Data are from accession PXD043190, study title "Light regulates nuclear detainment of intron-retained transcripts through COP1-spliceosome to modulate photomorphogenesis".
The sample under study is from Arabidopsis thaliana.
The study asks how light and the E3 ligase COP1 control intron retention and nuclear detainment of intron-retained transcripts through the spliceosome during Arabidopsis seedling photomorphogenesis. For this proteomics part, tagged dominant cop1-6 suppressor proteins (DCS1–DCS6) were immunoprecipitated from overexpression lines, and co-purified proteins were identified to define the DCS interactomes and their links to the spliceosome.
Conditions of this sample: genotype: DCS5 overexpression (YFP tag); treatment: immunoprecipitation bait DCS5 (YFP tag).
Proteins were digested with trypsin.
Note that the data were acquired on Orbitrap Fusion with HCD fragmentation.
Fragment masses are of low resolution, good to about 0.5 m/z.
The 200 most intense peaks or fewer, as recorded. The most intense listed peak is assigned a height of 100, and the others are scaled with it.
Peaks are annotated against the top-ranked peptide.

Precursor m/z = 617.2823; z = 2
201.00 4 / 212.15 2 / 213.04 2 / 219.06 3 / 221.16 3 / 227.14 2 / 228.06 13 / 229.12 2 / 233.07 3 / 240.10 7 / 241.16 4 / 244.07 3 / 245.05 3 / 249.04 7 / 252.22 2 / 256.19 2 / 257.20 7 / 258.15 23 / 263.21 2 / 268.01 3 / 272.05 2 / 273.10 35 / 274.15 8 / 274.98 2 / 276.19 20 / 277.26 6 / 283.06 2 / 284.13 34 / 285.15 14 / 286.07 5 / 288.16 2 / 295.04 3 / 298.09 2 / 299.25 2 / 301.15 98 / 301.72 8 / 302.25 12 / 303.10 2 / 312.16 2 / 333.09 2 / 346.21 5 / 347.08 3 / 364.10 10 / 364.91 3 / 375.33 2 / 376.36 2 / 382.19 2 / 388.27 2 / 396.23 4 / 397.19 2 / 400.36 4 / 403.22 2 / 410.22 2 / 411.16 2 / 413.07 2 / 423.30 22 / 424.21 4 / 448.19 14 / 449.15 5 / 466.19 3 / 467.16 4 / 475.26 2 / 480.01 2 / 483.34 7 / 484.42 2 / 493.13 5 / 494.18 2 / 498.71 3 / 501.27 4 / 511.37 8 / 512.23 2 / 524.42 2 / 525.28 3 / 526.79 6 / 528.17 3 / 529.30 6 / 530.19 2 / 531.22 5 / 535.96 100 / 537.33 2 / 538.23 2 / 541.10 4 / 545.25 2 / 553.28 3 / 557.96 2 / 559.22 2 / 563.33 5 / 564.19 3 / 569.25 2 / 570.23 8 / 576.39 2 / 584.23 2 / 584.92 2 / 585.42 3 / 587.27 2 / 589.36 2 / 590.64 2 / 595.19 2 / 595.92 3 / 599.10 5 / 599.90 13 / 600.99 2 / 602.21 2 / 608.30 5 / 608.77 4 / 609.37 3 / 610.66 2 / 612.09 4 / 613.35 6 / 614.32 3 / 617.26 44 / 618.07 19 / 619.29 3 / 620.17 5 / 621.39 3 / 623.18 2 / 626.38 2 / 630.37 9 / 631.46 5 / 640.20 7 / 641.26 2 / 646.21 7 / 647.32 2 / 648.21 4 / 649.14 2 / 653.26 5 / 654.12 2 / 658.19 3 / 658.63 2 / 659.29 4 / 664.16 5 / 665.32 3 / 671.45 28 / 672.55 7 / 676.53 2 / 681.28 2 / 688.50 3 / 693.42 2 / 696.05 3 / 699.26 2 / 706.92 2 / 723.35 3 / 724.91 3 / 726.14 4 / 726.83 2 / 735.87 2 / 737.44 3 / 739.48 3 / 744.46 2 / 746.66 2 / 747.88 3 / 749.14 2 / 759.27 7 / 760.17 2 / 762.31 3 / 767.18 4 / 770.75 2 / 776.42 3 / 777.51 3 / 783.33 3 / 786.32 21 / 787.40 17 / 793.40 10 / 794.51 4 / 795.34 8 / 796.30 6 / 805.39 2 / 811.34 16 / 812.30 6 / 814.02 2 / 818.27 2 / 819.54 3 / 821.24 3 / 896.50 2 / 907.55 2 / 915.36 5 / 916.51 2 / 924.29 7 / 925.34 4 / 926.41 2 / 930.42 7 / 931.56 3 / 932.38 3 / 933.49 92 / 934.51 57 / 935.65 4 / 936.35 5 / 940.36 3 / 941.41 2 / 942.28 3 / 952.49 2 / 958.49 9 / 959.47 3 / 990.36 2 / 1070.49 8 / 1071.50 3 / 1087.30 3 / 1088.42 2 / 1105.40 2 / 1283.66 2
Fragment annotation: 276.19 is y2+, 423.30 is y3+, 671.45 is y5+, 786.32 is y6+, 933.49 is y7+, 1070.49 is y8+, 535.96 is y8++, 301.15 is b2+, 448.19 is b3+, 563.33 is b4+, 811.34 is b6+, 958.49 is b7+, 258.15 is y2-H2O+, 553.28 is y4-NH3+, 793.40 is b6-H2O+, 273.10 is a2+, 424.21 is y3+ isotope, 449.15 is b3+ isotope, 672.55 is y5+ isotope, 794.51 is b6-H2O+ isotope, 812.30 is b6+ isotope, 934.51 is y7+ isotope, 959.47 is b7+ isotope, 1071.50 is y8+ isotope
Interpretation: YHFDTFFEK
Certainty: 99%
Modifications: none
Molecular formula: C61H76N12O16
Error: -0.1 ppm
Share of listed intensity explained: 45%
Backbone bonds with an ion: 6 of 8
Specificity: one end was not made by the enzyme